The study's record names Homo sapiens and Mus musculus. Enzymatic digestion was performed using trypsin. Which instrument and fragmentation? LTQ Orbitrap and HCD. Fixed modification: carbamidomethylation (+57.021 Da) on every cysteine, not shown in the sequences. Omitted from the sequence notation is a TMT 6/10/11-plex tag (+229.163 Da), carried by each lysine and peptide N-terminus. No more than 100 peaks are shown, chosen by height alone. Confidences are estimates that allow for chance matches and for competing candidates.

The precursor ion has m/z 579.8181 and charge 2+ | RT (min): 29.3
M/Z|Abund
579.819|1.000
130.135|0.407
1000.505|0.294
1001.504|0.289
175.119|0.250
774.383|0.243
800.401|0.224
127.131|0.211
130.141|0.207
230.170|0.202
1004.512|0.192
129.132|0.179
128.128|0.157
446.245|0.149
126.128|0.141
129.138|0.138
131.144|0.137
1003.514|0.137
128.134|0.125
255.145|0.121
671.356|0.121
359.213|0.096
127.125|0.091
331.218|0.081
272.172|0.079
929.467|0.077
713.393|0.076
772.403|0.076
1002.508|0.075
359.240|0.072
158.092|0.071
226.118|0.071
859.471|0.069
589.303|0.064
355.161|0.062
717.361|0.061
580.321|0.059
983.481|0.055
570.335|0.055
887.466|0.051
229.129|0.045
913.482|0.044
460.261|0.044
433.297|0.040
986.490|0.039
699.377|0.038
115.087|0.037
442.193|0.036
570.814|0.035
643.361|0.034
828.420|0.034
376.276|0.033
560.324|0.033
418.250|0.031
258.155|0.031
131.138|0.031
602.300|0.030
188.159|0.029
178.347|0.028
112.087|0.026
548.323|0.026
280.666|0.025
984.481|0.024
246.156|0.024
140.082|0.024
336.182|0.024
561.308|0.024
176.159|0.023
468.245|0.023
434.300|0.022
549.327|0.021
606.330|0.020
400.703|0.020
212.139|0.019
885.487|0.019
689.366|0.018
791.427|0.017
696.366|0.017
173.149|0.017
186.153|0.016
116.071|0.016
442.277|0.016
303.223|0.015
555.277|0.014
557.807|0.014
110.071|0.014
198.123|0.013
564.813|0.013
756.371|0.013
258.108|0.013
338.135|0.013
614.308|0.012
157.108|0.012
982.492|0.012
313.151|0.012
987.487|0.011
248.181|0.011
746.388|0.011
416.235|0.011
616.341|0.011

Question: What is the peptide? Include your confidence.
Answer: ESPQEIAR (99%)

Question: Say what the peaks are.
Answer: Imm-R-NH3 (112.087); tag reporter (126.128); tag reporter (127.125); tag reporter (127.131); tag reporter (128.128); tag reporter (128.134); tag reporter (129.132); tag reporter (129.138); tag reporter (130.135); tag reporter (130.141); tag reporter (131.138); tag reporter (131.144); y1-H2O (157.108); y1-NH3 (158.092); y1 (175.119); y2-NH3 (229.129); tag ion (230.170); y2 (246.156); int. SPQ (313.151); a1 (331.218); int. PQE (355.161); b1 (359.213); y3 (359.240); a2 (418.250); int. SPQE (442.193); b2 (446.245); int. PQEI (468.245); p-H2O^2+ (570.814); p^2+ (579.819); p^2+ iso1 (580.321); y5 (616.341); a4 (643.361); b4 (671.356); y6-NH3 (696.366); y6 (713.393); a5 (772.403); b5 (800.401); a6 (885.487); b6 (913.482)

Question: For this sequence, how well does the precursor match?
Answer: theoretical_mz=579.8194; error=-2.3 ppm.